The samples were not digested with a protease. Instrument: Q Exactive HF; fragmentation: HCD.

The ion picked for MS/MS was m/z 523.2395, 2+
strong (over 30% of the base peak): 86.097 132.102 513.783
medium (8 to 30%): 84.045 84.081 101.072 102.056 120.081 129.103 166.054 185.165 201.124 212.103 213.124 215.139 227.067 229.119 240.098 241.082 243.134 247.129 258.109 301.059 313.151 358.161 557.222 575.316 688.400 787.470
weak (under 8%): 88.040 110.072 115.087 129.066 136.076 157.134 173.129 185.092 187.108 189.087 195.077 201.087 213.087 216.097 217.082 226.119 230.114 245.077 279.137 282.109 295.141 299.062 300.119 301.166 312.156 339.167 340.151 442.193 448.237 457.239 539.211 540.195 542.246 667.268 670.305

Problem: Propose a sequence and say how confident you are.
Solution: IEDPSQEDL
Confidence in the match: fairly confident
Could also be: EDLTNPEDI (doubtful)

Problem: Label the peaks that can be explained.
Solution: 132.102 is y(1); 247.129 is y(2); 243.134 is b(2); 358.161 is b(3); 542.246 is b(5); 670.305 is b(6); 229.119 is y(2)-H2O; 340.151 is b(3)-H2O; 215.139 is a(2); 282.109 is int DPS-H2O; 295.141 is int PSQ-H2O; 300.119 is int DPS; 313.151 is int PSQ; 442.193 is int PSQE; 557.222 is int PSQED; 84.045 is immonium E-H2O; 86.097 is immonium L/I; 88.040 is immonium D; 101.072 is immonium Q; 102.056 is immonium E

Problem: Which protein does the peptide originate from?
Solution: Formin-binding protein 4 (FNBP4, Q8N3X1), residues 379 to 387.